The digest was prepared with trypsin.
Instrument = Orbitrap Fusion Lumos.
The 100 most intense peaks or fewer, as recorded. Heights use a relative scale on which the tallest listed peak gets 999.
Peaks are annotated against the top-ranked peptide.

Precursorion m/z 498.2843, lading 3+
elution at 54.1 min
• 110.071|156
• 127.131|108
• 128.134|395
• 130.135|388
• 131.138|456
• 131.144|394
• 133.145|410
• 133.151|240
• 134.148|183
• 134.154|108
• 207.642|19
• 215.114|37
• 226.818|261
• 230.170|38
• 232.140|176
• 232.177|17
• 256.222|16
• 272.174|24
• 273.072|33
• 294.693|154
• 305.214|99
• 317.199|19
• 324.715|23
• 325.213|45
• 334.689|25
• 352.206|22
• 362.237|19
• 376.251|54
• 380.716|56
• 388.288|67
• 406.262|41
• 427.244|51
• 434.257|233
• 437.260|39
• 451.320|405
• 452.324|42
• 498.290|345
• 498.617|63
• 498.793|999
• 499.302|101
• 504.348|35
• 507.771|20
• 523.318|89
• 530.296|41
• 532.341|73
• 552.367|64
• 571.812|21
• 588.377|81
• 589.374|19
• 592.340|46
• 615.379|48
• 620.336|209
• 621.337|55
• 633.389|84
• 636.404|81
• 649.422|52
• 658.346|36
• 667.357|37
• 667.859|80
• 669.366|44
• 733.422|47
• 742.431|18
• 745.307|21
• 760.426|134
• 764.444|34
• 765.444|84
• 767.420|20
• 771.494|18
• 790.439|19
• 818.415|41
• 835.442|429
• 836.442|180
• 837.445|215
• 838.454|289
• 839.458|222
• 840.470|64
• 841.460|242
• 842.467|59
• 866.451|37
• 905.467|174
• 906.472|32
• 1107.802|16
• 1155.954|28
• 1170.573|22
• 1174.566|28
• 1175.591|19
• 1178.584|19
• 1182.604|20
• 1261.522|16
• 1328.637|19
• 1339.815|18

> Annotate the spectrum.
y1 +K(tmtpro) = 451.320; y2 +H = 588.377; y2²⁺ = 294.693; y3²⁺ +D = 352.206; y4 +G = 760.426; y4²⁺ = 380.716; y5²⁺ +L = 437.260; y6²⁺ +W = 530.296; b1 +(tmtpro)-E = 434.257; b2 +W = 620.336; b3 +L = 733.422; b4 +G = 790.439; b5 +D = 905.467; a1 = 406.262; a2 = 592.340; Imm-H = 110.071; whole tag = 305.214; tag reporter = 127.131; tag reporter = 128.134; tag reporter = 130.135; tag reporter = 131.138; tag reporter = 131.144; tag reporter = 133.145; tag reporter = 133.151; tag reporter = 134.148; tag reporter = 134.154; y1 M+1 = 452.324; b2 M+1 = 621.337; b5 M+1 = 906.472

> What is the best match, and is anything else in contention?
(tmtpro)-EWLGDHK(tmtpro)
Certainty: 99%
Could also be: none found

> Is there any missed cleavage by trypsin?
Zero.

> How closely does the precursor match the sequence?
The calculated m/z equals 498.2850; accordingly, the error equals -1.4 ppm.